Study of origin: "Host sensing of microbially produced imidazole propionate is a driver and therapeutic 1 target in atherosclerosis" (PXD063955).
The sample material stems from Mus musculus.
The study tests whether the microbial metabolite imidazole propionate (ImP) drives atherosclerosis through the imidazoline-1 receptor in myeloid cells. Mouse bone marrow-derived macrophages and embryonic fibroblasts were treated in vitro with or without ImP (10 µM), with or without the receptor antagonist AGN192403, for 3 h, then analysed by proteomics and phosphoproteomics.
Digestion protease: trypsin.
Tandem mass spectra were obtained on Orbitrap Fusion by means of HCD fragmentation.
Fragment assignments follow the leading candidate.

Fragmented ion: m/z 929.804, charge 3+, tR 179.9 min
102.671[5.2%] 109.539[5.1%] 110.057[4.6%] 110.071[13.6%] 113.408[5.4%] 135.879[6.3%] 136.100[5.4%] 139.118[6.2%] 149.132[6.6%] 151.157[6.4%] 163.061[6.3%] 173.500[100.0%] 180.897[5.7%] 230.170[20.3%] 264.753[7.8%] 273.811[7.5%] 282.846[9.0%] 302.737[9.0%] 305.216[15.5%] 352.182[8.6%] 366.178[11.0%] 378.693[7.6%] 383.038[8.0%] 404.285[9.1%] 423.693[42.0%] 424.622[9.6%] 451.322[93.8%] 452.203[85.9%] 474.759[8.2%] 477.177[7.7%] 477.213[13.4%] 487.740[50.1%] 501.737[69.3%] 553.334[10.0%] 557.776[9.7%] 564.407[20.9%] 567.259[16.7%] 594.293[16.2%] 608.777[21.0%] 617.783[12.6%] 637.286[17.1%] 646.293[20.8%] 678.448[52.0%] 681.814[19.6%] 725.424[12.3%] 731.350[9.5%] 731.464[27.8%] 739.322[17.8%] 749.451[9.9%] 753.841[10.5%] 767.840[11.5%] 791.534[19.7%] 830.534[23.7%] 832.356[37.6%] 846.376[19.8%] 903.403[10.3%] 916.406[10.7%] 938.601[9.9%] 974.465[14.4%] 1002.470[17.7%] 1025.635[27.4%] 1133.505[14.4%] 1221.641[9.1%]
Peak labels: [(110.071, "imm(H)"), (305.216, "cleaved tag"), (366.178, "b3++"), (423.693, "b4++"), (451.322, "y1"), (452.203, "b5++"), (501.737, "b6++"), (564.407, "y2"), (567.259, "b7++"), (594.293, "b2"), (608.777, "b8-H2O++"), (617.783, "b8++"), (637.286, "b9-H2O++"), (646.293, "b9++"), (678.448, "y3"), (681.814, "b10++"), (731.350, "b3"), (739.322, "b11++"), (767.840, "b12++"), (791.534, "y4"), (832.356, "b13++"), (846.376, "b4"), (903.403, "b5"), (916.406, "b15-H2O++"), (938.601, "y5"), (1002.470, "b6"), (1025.635, "y6"), (1133.505, "b7")]
Peptide: [TMTpro]-C[Carbamidomethyl]EHDGVMTGAN[Deamidated]GEVSFINIK[TMTpro]
Match confidence: 0.98
Bond coverage: 18 of 19
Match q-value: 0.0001
Species: Mus musculus
Order taken from the database: C1-E2